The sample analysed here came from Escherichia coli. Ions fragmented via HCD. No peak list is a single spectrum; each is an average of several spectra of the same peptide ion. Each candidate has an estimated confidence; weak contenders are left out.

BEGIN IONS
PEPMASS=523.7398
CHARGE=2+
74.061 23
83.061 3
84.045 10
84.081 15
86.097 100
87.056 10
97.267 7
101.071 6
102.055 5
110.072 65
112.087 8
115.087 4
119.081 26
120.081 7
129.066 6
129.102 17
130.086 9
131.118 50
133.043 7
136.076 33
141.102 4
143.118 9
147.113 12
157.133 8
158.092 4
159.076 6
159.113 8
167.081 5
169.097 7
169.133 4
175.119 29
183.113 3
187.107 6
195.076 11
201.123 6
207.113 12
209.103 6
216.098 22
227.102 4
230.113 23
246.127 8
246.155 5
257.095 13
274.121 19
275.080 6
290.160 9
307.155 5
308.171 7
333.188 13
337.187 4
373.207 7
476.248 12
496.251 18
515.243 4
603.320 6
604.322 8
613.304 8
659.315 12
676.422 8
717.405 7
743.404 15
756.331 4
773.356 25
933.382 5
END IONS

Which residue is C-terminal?
Arginine, written R.

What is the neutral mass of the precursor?
1045.465 Da [(m/z − 1.00728) × 2].

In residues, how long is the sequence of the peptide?
Residues: 8.

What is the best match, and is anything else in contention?
LC[Carbamidomethyl]NYYSAR (very high)

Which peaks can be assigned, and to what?
86.10 [imm. L/I]; 136.08 [imm. Y]; 175.12 [y1]; 773.36 [y6]; 274.12 [b2]; 496.25 [y4]; 333.19 [y3]; 659.32 [y5]; 87.06 [imm. N]; 112.09 [imm. R-NH3]; 246.13 [a2]; 133.04 [imm. C(cam)]; 933.38 [y7]; 246.16 [y2]; 158.09 [y1-NH3]; 756.33 [y6-NH3]

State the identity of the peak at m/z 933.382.
The peak at m/z 933.382 is y7: the last 7 residues (CNYYSAR), charge 1+.

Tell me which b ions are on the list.
b2.

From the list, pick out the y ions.
y1, y2, y3, y4, y5, y6 and y7.